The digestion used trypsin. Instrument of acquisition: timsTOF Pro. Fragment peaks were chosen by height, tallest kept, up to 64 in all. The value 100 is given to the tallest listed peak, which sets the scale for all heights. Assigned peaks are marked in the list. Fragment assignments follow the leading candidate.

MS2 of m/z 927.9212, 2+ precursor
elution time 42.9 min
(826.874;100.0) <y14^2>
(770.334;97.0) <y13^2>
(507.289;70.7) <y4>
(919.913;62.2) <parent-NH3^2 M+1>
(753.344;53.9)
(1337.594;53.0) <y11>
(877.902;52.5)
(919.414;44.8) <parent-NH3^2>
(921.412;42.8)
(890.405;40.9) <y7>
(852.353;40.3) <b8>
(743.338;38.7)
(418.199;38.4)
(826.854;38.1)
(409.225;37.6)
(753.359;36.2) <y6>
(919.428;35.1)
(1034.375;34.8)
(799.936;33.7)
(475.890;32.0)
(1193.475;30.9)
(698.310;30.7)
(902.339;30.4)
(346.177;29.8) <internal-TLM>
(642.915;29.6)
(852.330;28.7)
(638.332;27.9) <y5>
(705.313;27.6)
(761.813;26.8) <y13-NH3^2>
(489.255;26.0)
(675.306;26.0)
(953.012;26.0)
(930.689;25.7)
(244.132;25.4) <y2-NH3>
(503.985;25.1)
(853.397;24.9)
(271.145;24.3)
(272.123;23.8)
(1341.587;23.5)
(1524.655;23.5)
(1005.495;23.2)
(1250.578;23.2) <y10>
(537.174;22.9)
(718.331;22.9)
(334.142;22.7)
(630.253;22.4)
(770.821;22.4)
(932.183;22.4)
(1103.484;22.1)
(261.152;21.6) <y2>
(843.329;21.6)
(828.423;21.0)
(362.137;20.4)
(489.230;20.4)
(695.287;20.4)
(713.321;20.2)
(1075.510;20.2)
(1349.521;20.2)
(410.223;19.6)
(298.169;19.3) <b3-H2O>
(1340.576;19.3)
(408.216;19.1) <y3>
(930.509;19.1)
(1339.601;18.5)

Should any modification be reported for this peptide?
Yes, the peptide has carbamidomethylation on C8.

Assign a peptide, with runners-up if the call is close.
TTLMASSC[+57.0215]LHDMVFNK (confidence 99%)

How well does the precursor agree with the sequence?
Expected m/z 927.9310; deviation -10.5 ppm.

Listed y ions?
y2, y3, y4, y5, y6, y7, y10, y11, y13 and y14.